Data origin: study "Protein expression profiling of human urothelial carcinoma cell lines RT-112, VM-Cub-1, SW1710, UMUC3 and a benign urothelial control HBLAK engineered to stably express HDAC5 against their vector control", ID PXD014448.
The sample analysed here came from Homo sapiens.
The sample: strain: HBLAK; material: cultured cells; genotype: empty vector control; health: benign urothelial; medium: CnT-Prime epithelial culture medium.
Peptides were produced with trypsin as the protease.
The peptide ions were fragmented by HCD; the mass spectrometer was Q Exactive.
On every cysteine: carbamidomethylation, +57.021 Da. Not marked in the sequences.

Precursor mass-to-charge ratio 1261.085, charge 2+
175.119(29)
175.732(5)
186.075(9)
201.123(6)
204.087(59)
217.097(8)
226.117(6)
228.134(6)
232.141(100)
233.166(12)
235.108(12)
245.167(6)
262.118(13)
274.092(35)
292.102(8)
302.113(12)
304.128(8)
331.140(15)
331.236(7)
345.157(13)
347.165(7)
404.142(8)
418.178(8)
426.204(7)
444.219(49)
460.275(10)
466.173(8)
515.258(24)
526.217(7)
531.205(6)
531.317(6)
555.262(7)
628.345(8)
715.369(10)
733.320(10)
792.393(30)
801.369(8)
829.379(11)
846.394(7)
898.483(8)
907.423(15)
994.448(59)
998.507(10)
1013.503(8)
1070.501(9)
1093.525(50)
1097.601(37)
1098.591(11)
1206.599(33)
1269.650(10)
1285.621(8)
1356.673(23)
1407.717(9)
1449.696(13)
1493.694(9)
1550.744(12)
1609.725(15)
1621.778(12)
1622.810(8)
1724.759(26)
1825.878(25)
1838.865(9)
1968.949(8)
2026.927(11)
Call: GGFSFSTLDCGWIVSDCTAEALK 90%
Modified residues: only the fixed ones | Intensity explained: 28% | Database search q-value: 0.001 | Protein: Lanosterol synthase (LSS, P48449) | Location: 440-462 | Protein's organism: Homo sapiens
Fragment annotation:
175.119(29) = n/a
175.732(5) = n/a
186.075(9) = n/a
201.123(6) = n/a
204.087(59) = n/a
217.097(8) = n/a
226.117(6) = n/a
228.134(6) = n/a
232.141(100) = n/a
233.166(12) = n/a
235.108(12) = n/a
245.167(6) = n/a
262.118(13) = b3+
274.092(35) = n/a
292.102(8) = n/a
302.113(12) = n/a
304.128(8) = n/a
331.140(15) = b4-H2O+
331.236(7) = y3+
345.157(13) = n/a
347.165(7) = n/a
404.142(8) = n/a
418.178(8) = n/a
426.204(7) = n/a
444.219(49) = n/a
460.275(10) = y4+
466.173(8) = n/a
515.258(24) = n/a
526.217(7) = n/a
531.205(6) = n/a
531.317(6) = y5+
555.262(7) = n/a
628.345(8) = n/a
715.369(10) = n/a
733.320(10) = n/a
792.393(30) = y7+
801.369(8) = n/a
829.379(11) = n/a
846.394(7) = n/a
898.483(8) = n/a
907.423(15) = y8+
994.448(59) = y9+
998.507(10) = n/a
1013.503(8) = n/a
1070.501(9) = n/a
1093.525(50) = y10+
1097.601(37) = n/a
1098.591(11) = n/a
1206.599(33) = y11+
1269.650(10) = n/a
1285.621(8) = n/a
1356.673(23) = n/a
1407.717(9) = n/a
1449.696(13) = y13+
1493.694(9) = n/a
1550.744(12) = n/a
1609.725(15) = y14+
1621.778(12) = n/a
1622.810(8) = n/a
1724.759(26) = y15+
1825.878(25) = n/a
1838.865(9) = n/a
1968.949(8) = n/a
2026.927(11) = n/a